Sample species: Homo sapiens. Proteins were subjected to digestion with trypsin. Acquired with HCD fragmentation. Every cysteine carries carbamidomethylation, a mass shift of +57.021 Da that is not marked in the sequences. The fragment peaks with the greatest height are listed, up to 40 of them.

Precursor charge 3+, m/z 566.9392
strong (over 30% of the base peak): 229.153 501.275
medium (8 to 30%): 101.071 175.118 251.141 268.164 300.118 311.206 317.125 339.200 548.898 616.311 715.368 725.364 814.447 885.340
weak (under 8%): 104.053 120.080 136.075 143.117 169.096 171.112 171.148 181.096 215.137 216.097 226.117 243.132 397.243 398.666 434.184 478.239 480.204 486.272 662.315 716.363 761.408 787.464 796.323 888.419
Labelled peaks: Imm-Q = 101.071; Imm-M = 104.053; AV-CO internal = 143.117; AV internal = 171.112; y1 = 175.118; QP internal = 226.117; y4²⁺ = 251.141; PSD internal = 300.118; b3 = 317.125; y4 = 501.275; y6 = 715.368; b8-H2O = 796.323
Hits: {"MGQPSDPTAVVDPQTR": "90%"}
Elemental formula: C70H115N21O26S
Precursor error: -5.0 ppm
Organism: Homo sapiens
Residues the ladder does not order: M1-Q3, P4-V10, V11-D12, P13-T15